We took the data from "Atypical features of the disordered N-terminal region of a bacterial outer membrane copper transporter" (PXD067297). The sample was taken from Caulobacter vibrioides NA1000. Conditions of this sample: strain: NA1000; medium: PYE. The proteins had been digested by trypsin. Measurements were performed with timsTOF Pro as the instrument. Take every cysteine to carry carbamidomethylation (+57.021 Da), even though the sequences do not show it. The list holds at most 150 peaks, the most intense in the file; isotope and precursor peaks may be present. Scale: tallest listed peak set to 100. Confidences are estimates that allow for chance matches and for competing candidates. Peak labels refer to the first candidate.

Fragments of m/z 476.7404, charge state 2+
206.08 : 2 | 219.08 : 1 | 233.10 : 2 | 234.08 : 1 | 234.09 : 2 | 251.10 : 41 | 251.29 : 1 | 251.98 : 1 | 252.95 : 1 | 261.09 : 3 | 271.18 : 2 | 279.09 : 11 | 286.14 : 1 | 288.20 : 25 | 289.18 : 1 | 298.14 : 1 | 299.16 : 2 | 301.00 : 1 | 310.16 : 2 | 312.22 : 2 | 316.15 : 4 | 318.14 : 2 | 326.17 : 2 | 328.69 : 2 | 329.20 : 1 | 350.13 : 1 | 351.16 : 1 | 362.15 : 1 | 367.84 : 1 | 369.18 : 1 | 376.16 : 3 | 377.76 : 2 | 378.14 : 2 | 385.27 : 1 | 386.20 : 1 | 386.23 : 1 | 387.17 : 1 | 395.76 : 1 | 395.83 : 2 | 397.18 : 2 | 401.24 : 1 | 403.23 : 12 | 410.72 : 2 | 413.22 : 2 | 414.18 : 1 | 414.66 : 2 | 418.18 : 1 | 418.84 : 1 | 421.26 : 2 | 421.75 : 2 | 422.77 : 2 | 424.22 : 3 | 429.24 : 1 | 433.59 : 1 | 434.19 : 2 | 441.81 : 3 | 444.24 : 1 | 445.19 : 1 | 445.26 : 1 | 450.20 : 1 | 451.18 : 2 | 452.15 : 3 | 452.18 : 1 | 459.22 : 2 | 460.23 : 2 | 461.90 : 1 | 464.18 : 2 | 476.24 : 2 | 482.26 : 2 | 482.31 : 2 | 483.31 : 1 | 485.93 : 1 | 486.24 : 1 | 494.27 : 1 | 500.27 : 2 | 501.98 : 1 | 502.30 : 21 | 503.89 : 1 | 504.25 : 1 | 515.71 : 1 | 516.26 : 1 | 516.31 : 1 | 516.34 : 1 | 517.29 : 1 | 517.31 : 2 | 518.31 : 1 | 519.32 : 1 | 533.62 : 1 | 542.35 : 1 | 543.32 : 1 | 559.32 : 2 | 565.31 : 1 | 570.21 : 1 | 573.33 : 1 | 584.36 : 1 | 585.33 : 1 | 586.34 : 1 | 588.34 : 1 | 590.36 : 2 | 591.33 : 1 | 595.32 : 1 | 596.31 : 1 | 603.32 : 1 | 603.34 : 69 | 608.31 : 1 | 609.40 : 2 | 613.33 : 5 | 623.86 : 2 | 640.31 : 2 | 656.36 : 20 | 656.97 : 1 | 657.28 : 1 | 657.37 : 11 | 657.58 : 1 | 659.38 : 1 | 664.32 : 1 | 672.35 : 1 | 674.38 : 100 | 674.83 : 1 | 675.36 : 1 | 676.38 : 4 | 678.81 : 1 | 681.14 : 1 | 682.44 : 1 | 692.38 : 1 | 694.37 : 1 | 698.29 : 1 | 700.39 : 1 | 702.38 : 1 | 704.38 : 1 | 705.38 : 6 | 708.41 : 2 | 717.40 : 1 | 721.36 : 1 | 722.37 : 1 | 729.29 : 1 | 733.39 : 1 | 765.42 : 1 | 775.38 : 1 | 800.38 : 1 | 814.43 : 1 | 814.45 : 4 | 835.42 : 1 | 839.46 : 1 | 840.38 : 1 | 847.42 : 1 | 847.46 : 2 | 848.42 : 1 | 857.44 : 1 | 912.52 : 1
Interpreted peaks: y6 (674.38), y5 (603.34), a2 (251.10), y2 (288.20), y4 (502.30), y6-H2O (656.36), y3 (403.23), y6-H2O M+1 (657.37), b2 (279.09), b2-H2O (261.09), y7-NH3++ (410.72), y6-H2O++ (328.69), y2-NH3 (271.18), b4 (451.18), y6-H2O++ M+1 (329.20), b3 (350.13), y5-H2O (585.33), y3-NH3 (386.20)
Shortlist:
#1 DYATVDLR, 98%
Mods: none | Elemental formula: C41H65N11O15 | Share of listed intensity explained: 63% | Bonds covered: 5 of 7 | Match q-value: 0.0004 | From protein: Vitamin B12 receptor (CCNA_01826, A0A0H3C7I0) | Cleavage: one end was not made by the enzyme | Order taken from the database: D1-Y2, L7-R8